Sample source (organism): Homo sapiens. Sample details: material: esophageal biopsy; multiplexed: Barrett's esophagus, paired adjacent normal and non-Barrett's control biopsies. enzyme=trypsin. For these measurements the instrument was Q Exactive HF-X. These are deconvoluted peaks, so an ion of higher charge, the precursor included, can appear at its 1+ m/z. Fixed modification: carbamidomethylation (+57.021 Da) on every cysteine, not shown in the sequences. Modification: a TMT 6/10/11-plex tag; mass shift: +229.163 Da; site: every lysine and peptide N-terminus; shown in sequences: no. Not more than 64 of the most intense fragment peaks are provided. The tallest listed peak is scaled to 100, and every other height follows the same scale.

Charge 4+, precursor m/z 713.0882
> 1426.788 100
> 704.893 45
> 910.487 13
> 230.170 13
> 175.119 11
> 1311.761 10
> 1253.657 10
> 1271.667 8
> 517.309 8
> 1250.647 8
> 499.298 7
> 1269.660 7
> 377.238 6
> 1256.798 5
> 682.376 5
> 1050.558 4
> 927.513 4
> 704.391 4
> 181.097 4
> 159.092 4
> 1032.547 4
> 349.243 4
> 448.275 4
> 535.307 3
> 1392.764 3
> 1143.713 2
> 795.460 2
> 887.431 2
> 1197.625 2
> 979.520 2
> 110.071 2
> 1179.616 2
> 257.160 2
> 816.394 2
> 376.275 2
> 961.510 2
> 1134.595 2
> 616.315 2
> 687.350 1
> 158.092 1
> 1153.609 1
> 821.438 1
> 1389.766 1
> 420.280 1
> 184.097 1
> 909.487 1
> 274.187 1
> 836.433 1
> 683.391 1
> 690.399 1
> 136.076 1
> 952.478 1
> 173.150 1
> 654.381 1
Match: DAAEAEAWMGEQELHMMGQEK
Chance of being right: 90%
PTMs: only the fixed ones; Calculated mass: 2848.3236 Da; Precursor error: +0.0 ppm; Bond coverage: 8 of 20; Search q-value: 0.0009; Protein: Spectrin beta chain, non-erythrocytic 2 (SPTBN2, O15020); Location: 1596-1616; Taxon: Homo sapiens
Interpreted peaks:
* 376.275 = y1
* 690.399 = y4
* 821.438 = y5
* 952.478 = y6
* 616.315 = b4
* 687.350 = b5
* 816.394 = b6
* 887.431 = b7
* 110.071 = H immonium
* 159.092 = W immonium
* 230.170 = whole tag